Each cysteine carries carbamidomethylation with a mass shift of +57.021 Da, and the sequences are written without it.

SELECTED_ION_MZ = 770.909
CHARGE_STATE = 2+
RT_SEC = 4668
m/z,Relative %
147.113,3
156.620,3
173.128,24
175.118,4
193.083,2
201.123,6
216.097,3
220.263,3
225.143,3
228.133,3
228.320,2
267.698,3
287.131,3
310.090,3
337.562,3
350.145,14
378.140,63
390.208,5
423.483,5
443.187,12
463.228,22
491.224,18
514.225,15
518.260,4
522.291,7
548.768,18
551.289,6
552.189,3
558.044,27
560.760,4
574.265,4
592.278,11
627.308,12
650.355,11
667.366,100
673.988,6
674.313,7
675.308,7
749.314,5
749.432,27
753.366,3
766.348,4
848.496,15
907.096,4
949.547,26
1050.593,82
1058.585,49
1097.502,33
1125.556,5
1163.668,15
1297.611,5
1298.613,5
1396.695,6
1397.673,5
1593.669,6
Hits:
1) [-17.0265]-QEHITTVVVQTFR | very strong, 99%
Chemical formula: C69H109N19O21
Theoretical neutral mass: 1539.8045 Da
Intensity explained: 48%
Cleavages seen: 8 of 12
From protein: AP-4 complex subunit beta-1 (AP4B1, Q9Y6B7)
Residues: 394-406
Fragment assignments: 175.118 is y1, 551.289 is y4, 650.355 is y5, 749.432 is y6, 848.496 is y7, 949.547 is y8, 1050.593 is y9, 1163.668 is y10, 378.140 is b3, 491.224 is b4, 592.278 is b5, 574.265 is b5-H2O, 675.308 is b6-H2O, 350.145 is a3, 463.228 is a4, 173.128 is TV-CO internal, 201.123 is TV internal, 228.133 is VQ internal

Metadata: The sample comes from Homo sapiens. Recorded for this sample: strain: NB4; material: cells; medium: RPMI-1640; method: label-free nanoLC-MS/MS, Q Exactive, Top10 HCD. enzyme=trypsin. How were the ions fragmented? By HCD.